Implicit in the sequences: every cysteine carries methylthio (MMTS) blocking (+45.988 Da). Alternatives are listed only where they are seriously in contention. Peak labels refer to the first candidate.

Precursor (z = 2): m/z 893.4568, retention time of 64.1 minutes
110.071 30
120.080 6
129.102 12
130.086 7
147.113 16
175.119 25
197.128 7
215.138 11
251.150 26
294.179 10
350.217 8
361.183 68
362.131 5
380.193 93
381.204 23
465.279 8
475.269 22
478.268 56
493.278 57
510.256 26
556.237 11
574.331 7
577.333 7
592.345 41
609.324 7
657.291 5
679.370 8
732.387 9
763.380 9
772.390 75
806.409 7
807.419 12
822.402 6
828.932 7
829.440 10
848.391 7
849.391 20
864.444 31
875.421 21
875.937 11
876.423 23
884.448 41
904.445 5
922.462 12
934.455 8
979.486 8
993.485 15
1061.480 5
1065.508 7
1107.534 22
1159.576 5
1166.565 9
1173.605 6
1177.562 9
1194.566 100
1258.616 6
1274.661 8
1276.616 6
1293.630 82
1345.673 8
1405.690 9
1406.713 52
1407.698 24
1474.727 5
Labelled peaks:
147.113: y1
294.179: y2
510.256: y4
609.324: y5
807.419: y7
864.444: y8
993.485: y9
1107.534: y10
1194.566: y11
1293.630: y12
1406.713: y13
772.390: y14++
828.932: y15++
380.193: b3
493.278: b4
592.345: b5
679.370: b6
922.462: b8
979.486: b9
1405.690: b13
129.102: y1-H2O
130.086: y1-NH3
763.380: y14-H2O++
475.269: b4-H2O
574.331: b5-H2O
904.445: b8-H2O
1159.576: b11-H2O
1474.727: b14-H2O
215.138: a2
465.279: a4
884.448: precursor-H2O++
251.150: internal IH
350.217: internal HLV
110.071: immonium H
120.080: immonium F
829.440: y15++ isotope
Possible identities:
* EIHLVSNEGPTVESFK | near certain
Modified residues: none | Error: +2.6 ppm | Backbone bonds with an ion: 14 of 15 | Source protein: Poly (ADP-ribose) polymerase family, member 9 (Parp9, A0A8I6AD67) | Protein's organism: Rattus norvegicus

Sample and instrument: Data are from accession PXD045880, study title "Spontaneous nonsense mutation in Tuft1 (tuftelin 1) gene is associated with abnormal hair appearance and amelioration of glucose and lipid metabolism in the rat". Biological source: Rattus norvegicus. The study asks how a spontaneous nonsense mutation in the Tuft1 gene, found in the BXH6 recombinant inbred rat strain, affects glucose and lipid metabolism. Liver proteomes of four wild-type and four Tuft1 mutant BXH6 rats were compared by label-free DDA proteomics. Recorded for this sample: strain: BXH6 recombinant inbred; material: liver; genotype: Tuft1 nonsense mutant. The protein sample was treated with trypsin for digestion. For these measurements the instrument was Orbitrap Exploris 480 and fragmentation was done by HCD.